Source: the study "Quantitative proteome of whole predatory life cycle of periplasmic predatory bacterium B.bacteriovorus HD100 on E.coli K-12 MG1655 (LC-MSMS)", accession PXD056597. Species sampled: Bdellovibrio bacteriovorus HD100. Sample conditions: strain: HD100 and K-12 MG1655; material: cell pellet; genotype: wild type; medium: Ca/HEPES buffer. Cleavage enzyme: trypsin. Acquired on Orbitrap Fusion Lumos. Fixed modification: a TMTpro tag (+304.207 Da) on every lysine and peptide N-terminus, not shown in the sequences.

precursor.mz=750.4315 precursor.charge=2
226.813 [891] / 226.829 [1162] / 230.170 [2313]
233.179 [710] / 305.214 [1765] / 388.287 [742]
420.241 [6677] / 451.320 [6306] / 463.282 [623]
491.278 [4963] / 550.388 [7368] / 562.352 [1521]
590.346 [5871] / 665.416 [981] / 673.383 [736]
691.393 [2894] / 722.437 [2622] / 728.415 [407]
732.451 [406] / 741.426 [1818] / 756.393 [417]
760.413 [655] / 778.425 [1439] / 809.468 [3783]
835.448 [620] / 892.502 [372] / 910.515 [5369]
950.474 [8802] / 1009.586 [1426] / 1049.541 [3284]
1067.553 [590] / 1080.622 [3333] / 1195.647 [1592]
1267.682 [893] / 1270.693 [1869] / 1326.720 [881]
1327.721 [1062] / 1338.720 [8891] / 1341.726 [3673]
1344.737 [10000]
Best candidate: DAVTSGDVK - confident
PTMs: only the fixed ones | Calculated mass: 1498.8488 Da | Precursor mass error: -0.2 ppm | Share of listed intensity explained: 67%
Fragment matches: y1 +K = 451.320, y2 +V = 550.388, y3 +D = 665.416, y4 +G = 722.437, y5 +S = 809.468, y6 +T = 910.515, y7 +V = 1009.586, y8 +A = 1080.622, b1 +D = 420.241, b2 +A = 491.278, b3 +V = 590.346, b4 +T = 691.393, b5 +S = 778.425, b6 +G = 835.448, b7 +D = 950.474, b8 +V = 1049.541, y6-H2O = 892.502, b4-H2O = 673.383, b5-H2O = 760.413, a2 = 463.282, a3 = 562.352, parent-H2O 2+ = 741.426, whole tag = 305.214